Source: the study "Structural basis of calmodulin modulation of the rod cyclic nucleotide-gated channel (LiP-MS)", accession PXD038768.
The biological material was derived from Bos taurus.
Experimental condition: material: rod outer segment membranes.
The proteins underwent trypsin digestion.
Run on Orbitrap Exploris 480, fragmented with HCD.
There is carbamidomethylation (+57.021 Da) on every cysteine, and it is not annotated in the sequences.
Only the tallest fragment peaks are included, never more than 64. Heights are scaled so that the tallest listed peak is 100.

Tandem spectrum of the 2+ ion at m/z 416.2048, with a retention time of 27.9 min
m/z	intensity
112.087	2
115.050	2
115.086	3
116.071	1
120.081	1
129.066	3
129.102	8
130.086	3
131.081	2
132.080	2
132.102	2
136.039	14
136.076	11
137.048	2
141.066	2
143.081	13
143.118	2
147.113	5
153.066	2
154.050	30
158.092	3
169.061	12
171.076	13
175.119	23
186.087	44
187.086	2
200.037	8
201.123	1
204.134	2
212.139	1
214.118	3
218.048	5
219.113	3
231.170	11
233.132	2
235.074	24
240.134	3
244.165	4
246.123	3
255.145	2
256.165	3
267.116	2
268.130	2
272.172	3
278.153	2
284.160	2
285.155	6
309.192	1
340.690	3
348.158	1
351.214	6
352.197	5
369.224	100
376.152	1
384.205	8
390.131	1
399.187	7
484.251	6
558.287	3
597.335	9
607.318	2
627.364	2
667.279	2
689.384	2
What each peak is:
| m/z | ion |
|---|---|
| 175.119 | y1 |
| 272.172 | y2 |
| 369.224 | y3 |
| 484.251 | y4 |
| 597.335 | y5 |
| 235.074 | b2 |
| 348.158 | b3 |
| 158.092 | y1-NH3 |
| 255.145 | y2-NH3 |
| 351.214 | y3-H2O |
| 352.197 | y3-NH3 |
| 171.076 | b2-CH4SO |
| 284.160 | b3-CH4SO |
| 399.187 | b4-CH4SO |
| 384.205 | p-CH4SO^2+ |
| 376.152 | internal-M[+15.9949]ID |
| 112.087 | imm R-NH3 |
Rank 1: SM[+15.9949]IDPPR (0.99)
Formula: C34H58N10O12S
Calculated mass: 830.3956 Da
Bonds covered: 5 of 6
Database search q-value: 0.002
Specificity: one end was not made by the enzyme
Order taken from the database: S1-M2